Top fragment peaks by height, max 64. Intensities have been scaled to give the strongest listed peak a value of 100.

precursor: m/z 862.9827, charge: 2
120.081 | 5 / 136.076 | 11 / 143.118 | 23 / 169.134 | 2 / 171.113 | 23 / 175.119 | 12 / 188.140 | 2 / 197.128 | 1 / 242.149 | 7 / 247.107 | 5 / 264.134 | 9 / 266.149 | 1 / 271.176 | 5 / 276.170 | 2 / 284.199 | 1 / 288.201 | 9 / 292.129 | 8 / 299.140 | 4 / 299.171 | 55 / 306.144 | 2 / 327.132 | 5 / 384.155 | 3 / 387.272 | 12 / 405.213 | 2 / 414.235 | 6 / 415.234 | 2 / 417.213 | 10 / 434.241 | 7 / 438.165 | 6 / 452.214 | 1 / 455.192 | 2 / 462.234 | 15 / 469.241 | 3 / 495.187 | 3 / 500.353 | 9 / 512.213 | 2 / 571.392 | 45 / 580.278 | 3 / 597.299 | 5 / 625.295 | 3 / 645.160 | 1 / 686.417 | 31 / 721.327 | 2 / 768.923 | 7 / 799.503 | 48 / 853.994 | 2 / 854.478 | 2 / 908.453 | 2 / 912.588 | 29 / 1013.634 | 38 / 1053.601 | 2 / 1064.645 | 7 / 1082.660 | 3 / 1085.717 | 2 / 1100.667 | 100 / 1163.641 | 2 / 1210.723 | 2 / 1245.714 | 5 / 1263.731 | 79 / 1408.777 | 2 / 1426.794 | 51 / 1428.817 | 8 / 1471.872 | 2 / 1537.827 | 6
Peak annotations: 175.119 (y1); 288.201 (y2); 387.272 (y3); 500.353 (y4); 571.392 (y5); 686.417 (y6); 799.503 (y7); 912.588 (y8); 1013.634 (y9); 1100.667 (y10); 1263.731 (y11); 1426.794 (y12); 171.113 (b2); 299.171 (b3); 462.234 (b4); 625.295 (b5); 1082.660 (y10-18); 1245.714 (y11-18); 1408.777 (y12-18); 1537.827 (y13-17); 768.923 (y13-18^2); 908.453 (b8-18); 143.118 (a2); 271.176 (a3); 434.241 (a4); 597.299 (a5); 242.149 (internal LQ); 264.134 (internal QY-28); 284.199 (internal ALV); 292.129 (internal QY); 299.140 (internal YY-28); 327.132 (internal YY); 405.213 (internal LQY); 455.192 (internal QYY); 136.076 (imm Y)
Proposed sequence: GLQYYSTLLDALVLR
Confidence: 99%
Mods: none
Molecular formula: C80H129N19O23
Calculated monoisotopic mass: 1723.9509 Da
Precursor mass error: -0.0 ppm
Matched intensity: 88%
Bonds covered: 13 of 14
From protein: Beta-klotho (KLB, Q86Z14)
Position in protein: 171-185
Precursor neutral mass: 1723.951 Da
Order taken from the database: G1-L2

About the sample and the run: In terms of species, the sample is from Homo sapiens. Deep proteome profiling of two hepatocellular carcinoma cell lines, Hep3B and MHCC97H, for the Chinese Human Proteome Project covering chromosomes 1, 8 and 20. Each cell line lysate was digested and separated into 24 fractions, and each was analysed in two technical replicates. Recorded for this sample: run type: fraction series; strain: Hep3B; material: cells; health: hepatocellular carcinoma; method: Q Exactive, data-dependent LC-MS/MS; fraction: fraction 21. Fragment ions were generated by HCD.